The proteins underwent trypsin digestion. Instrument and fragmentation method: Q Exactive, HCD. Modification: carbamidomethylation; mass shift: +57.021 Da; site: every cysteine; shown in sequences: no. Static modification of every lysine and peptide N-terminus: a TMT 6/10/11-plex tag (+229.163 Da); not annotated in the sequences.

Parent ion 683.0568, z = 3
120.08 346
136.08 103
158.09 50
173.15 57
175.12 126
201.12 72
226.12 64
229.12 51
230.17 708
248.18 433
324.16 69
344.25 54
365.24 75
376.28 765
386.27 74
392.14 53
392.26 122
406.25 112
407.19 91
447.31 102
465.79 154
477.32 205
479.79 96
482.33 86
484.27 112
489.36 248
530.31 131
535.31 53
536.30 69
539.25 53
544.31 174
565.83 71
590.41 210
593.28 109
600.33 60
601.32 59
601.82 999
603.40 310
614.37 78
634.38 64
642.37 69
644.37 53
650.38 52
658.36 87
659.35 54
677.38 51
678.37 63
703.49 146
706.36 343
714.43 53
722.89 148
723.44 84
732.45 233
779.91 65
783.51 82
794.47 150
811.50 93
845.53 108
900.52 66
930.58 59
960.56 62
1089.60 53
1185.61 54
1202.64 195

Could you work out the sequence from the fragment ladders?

Precursor m/z 683.0568 at 3+ works out to 2046.149 Da neutral mass.

The y series is read from the C-terminus and starts from water plus a proton (19.018):
y1 376.28: +357.26 = K(+229.16)
y2 489.36: +113.08 = L/I
y3 603.40: +114.04 = N
y4 732.45: +129.05 = E
y5 845.53: +113.08 = L/I
y6 960.56: +115.03 = D
y7 1089.60: +129.04 = E
Subtract the last y ion from the whole peptide (MH+): 957.56 = residues not identified by this step

b ions, from the N-terminus, starting at a proton (1.007):
b1 386.27: +385.26 = R with the terminal +229.16
b? 811.50: +425.23 = residues not identified by this step
b? 1202.64: +391.14 = residues not identified by this step

Given the precursor mass, the b ion at 811.50 and the y ion at 1089.60 break bonds that are 147.06 apart: F

Combined: R[425.23]FEDLENLK. These steps give only the mass of each gap. I and L are not distinguished.

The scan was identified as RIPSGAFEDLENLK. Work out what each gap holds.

425.23 = IPSGA (calculated 425.227)
The whole peptide comes to 2046.152 Da, against 2046.149 measured.

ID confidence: 99%
Ion assignments: 601.82 = b9²⁺, 376.28 = y1, 230.17 = whole tag, 120.08 = immonium F, 603.40 = y3, 489.36 = y2, 732.45 = y4, 1202.64 = b9, 544.31 = b8²⁺, 794.47 = b6-NH3, 722.89 = b11²⁺, 406.25 = b6²⁺, 845.53 = y5, 479.79 = b7²⁺, 811.50 = b6, 658.36 = b10²⁺, 482.33 = b2-NH3, 723.44 = b5-NH3, 783.51 = a6, 386.27 = b1, 201.12 = internal-DL-CO, 536.30 = y7-H2O²⁺, 779.91 = b12²⁺, 960.56 = y6, 1185.61 = b9-NH3, 392.14 = internal-FED, 1089.60 = y7, 714.43 = y4-H2O, 677.38 = precursor-NH3³⁺, 229.12 = internal-DL